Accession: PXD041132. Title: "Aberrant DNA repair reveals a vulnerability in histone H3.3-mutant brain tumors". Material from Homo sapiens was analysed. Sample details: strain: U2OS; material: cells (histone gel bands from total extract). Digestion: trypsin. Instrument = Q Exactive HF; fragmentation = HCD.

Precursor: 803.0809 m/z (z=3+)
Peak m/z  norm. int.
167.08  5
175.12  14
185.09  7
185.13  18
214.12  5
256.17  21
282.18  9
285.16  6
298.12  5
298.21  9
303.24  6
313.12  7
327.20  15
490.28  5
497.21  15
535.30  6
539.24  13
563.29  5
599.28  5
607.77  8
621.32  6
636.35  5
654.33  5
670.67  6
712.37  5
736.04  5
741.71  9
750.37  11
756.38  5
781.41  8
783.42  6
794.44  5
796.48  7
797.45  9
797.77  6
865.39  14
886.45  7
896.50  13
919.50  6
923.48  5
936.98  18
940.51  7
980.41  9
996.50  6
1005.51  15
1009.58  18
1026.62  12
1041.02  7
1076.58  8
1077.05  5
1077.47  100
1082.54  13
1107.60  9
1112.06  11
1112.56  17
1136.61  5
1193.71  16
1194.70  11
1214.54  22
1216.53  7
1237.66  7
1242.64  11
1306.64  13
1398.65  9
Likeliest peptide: AIAAAHTFLLK[Propionyl]HPDDEMMK[Propionyl]R
Probability correct: 0.90
Calculated monoisotopic mass: 2406.2188 Da
Precursor mass error: +0.9 ppm
Share of listed intensity explained: 64%
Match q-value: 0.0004
Species: Homo sapiens
Order not fixed by the main ion series: A1-I2, M18-K19
Assigned peaks: 175.12 -> y1, 490.28 -> y3, 621.32 -> y4, 750.37 -> y5, 865.39 -> y6, 980.41 -> y7, 1077.47 -> y8, 539.24 -> y8²⁺, 1214.54 -> y9, 607.77 -> y9²⁺, 1398.65 -> y10, 756.38 -> y11²⁺, 886.45 -> y13²⁺, 936.98 -> y14²⁺, 1005.51 -> y15²⁺, 1041.02 -> y16²⁺, 1112.06 -> y18²⁺, 741.71 -> y18³⁺, 185.13 -> b2, 256.17 -> b3, 327.20 -> b4, 535.30 -> b6, 636.35 -> b7, 783.42 -> b8, 896.50 -> b9, 1009.58 -> b10, 1193.71 -> b11, 996.50 -> y15-H2O²⁺, 214.12 -> int AAA, 298.21 -> int LK[Propionyl], 1112.56 -> y18²⁺ iso1